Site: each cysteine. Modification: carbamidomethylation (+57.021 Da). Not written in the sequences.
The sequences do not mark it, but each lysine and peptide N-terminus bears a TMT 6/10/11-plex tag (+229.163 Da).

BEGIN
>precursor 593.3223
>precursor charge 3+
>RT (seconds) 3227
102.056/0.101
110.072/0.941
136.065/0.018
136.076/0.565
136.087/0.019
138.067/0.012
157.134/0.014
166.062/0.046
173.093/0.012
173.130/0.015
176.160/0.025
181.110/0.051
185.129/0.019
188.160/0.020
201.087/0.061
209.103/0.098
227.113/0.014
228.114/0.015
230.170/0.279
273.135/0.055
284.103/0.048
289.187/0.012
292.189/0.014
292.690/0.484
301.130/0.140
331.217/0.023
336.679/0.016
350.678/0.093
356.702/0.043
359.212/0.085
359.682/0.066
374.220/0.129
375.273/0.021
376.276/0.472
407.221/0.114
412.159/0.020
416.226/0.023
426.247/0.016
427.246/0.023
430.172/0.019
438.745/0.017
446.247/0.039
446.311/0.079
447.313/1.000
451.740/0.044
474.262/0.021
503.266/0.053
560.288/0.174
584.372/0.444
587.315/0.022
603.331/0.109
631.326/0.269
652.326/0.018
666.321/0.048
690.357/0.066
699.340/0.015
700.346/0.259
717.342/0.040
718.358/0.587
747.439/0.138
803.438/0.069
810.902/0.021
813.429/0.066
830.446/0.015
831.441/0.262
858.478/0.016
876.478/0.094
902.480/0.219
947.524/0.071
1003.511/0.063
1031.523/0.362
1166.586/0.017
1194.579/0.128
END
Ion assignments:
- 376.28: y1
- 447.31: y2
- 584.37: y3
- 292.69: y3²⁺
- 747.44: y4
- 374.22: y4²⁺
- 876.48: y5
- 438.75: y5²⁺
- 947.52: y6
- 474.26: y6²⁺
- 359.21: b1
- 446.25: b2
- 503.27: b3
- 560.29: b4
- 631.33: b5
- 718.36: b6
- 831.44: b7
- 902.48: b8
- 1031.52: b9
- 1194.58: b10
- 666.32: b11²⁺
- 700.35: b6-H2O
- 813.43: b7-H2O
- 331.22: a1
- 603.33: a5
- 1166.59: a10
- 587.32: prec-H2O³⁺
- 157.13: internal-LA-CO
- 173.09: internal-AE-CO
- 181.11: internal-HA-CO
- 185.13: internal-LA
- 201.09: internal-AE
- 209.10: internal-HA
- 273.14: internal-YH-CO
- 301.13: internal-YH
- 412.16: internal-EYH-H2O
- 430.17: internal-EYH
- 102.06: imm E
- 110.07: imm H
- 136.08: imm Y
- 230.17: cleaved tag
Matches:
1. ESGGASLAEYHAK, near certain, 99%
Modified residues: only the fixed ones; Calculated monoisotopic mass: 1776.9412 Da; Precursor mass error: +2.2 ppm; Matched intensity: 88%

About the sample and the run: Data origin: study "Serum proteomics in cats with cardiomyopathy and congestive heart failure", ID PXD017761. The origin of the sample is Felis catus. Conditions of this sample: material: serum. Protease: trypsin. The mass spectrometer was Q Exactive.